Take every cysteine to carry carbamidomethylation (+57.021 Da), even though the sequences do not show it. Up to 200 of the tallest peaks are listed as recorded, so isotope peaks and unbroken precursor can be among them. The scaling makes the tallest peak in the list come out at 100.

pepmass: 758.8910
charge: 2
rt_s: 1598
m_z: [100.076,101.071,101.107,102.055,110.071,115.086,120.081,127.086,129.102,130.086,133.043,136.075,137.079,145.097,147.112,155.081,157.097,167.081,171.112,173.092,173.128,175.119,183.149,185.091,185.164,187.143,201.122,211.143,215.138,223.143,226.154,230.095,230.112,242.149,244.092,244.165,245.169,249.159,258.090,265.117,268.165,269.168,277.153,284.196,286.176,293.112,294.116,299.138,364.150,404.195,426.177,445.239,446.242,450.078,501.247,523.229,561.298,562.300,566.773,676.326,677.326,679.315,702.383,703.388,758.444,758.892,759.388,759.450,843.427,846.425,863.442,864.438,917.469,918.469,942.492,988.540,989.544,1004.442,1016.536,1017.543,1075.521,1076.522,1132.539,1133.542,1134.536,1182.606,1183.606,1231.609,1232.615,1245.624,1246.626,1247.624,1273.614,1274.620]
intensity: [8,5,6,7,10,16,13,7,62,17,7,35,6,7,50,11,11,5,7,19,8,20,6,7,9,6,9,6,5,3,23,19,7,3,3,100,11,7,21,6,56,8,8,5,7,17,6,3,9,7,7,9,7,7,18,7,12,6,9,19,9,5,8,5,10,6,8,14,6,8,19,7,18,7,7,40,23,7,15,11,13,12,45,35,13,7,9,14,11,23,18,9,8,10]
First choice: ATLVGPDALGVPCPK plus a sodium ion in place of a proton (+21.982 Da), site not determined
Confidence: 0.90
Protein: Procollagen C-endopeptidase enhancer (PCOLCE, F6WZ69)
Residues: 363-377
Protein's organism: Equus caballus
Precursor neutral mass: 1515.767 Da
What each peak is:
- y1+, 147.112
- y2+, 244.165
- y3+, 404.195
- y4+, 501.247
- y10+, 1075.521
- y11+, 1132.539
- y11++, 566.773
- y12+, 1231.609
- b2+, 173.092
- b3+, 286.176
- b7+, 676.326
- b10+, 917.469
- b11+, 1016.536
- b13+, 1273.614
- y1-H2O+, 129.102
- y1-NH3+, 130.086
- y2-H2O+, 226.154
- b2-H2O+, 155.081
- b3-H2O+, 268.165
- a2+, 145.097
- a11+, 988.540
- a13+, 1245.624
- p++, 758.892
- int VG, 157.097
- int LG, 171.112
- int TL-CO, 187.143
- int TL, 215.138
- int PC-CO, 230.095
- int ALG, 242.149
- int PC, 258.090
- immonium K, 101.107
- immonium C(cam), 133.043
- y2+ iso1, 245.169
- b3-H2O+ iso1, 269.168
- b7+ iso1, 677.326
- p++ iso1, 759.388
- b10+ iso1, 918.469
- a11+ iso1, 989.544
- b11+ iso1, 1017.543
- y10+ iso1, 1076.522
- y11+ iso1, 1133.542
- y11+ iso2, 1134.536
- y12+ iso1, 1232.615
- a13+ iso1, 1246.626
- a13+ iso2, 1247.624
- b13+ iso1, 1274.620

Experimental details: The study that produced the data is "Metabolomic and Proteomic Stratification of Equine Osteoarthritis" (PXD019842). The sample originates from Equus caballus. Sample conditions: material: synovial fluid; extract: ProteoMiner depleted. Digestion was done with trypsin. What were the spectra measured on? Q Exactive.